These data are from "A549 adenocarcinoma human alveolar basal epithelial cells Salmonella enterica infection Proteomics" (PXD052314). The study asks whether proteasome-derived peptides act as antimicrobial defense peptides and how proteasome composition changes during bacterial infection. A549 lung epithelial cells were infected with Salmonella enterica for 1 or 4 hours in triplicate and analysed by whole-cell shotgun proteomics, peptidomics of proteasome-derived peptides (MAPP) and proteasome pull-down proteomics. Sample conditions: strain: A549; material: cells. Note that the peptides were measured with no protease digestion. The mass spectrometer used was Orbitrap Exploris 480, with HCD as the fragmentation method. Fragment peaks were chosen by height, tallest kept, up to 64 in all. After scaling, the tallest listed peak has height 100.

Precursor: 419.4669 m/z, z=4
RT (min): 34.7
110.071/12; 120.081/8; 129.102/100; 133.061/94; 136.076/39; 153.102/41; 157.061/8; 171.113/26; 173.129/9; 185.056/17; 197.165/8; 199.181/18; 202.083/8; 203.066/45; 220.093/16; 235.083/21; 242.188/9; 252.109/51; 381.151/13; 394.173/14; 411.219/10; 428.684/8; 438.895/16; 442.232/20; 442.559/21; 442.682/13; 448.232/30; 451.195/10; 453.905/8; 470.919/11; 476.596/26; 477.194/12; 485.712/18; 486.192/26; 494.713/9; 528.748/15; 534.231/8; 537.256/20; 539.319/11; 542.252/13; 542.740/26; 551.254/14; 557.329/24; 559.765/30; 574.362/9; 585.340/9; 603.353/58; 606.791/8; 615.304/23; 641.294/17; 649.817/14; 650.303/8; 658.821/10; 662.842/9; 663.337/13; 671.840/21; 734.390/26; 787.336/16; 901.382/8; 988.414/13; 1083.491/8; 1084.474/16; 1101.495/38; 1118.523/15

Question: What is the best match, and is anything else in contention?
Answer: NHEKYDNSLKIISN [99%]

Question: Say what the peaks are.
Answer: 110.071 is immonium H, 133.061 is y1, 136.076 is immonium Y, 202.083 is y2-H2O, 203.066 is y2-NH3, 220.093 is y2, 235.083 is b2-NH3, 242.188 is LK internal, 252.109 is b2, 381.151 is b3, 394.173 is b6(2+), 442.682 is b7-NH3(2+), 448.232 is b11(3+), 451.195 is b7(2+), 485.712 is b8-H2O(2+), 486.192 is b8-NH3(2+), 494.713 is b8(2+), 542.252 is b9-H2O(2+), 542.740 is b9-NH3(2+), 551.254 is b9(2+), 557.329 is y5-NH3, 574.362 is y5, 606.791 is b10-NH3(2+), 615.304 is b10(2+), 662.842 is b11-H2O(2+), 663.337 is b11-NH3(2+), 671.840 is b11(2+), 787.336 is b6, 901.382 is b7, 988.414 is b8, 1083.491 is b9-H2O, 1084.474 is b9-NH3, 1101.495 is b9

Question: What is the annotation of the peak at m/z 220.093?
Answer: The peak at m/z 220.093 comes from y2, that is, the last 2 residues (SN), charge 1+.